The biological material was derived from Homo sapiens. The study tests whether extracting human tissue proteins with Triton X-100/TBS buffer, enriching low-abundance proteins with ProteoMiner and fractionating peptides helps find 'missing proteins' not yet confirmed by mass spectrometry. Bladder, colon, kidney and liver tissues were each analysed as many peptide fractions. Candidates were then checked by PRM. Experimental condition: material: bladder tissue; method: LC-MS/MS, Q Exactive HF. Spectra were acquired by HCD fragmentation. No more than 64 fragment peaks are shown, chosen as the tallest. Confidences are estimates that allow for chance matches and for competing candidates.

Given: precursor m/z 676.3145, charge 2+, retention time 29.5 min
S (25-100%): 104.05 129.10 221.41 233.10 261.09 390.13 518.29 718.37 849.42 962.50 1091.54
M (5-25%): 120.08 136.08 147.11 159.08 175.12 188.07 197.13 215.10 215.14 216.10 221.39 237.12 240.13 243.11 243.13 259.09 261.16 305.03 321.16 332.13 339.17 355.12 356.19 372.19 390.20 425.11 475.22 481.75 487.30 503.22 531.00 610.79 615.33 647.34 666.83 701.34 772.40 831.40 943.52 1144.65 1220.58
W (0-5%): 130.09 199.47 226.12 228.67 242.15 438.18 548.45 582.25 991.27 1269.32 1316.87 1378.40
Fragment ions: b_3 at 390.13 | y_7 at 849.42 | b_2 at 261.09 | y_6 at 718.37 | a_2 at 233.10 | y_1-H2O at 129.10 | imm M at 104.05 | y_9 at 1091.54 | y_8 at 962.50 | y_4 at 518.29 | b_4 at 503.22 | EI-CO internal at 215.14 | y_1 at 147.11 | y_2 at 261.16 | EE internal at 259.09 | y_5 at 647.34 | y_8++ at 481.75 | y_7-H2O at 831.40 | y_10 at 1220.58 | a_4 at 475.22 | EI internal at 243.13 | y_6-NH3 at 701.34 | y_3 at 390.20 | y_3-H2O at 372.19 | MAE internal at 332.13 | y_10++ at 610.79 | y_1-NH3 at 130.09
Proposed peptide: MEEIMAEKENK
Estimated probability: 99%
Theoretical neutral mass: 1350.6159 Da; Mass error: -1.1 ppm; Intensity explained: 68%; Bonds covered: 10 of 10; Organism: Homo sapiens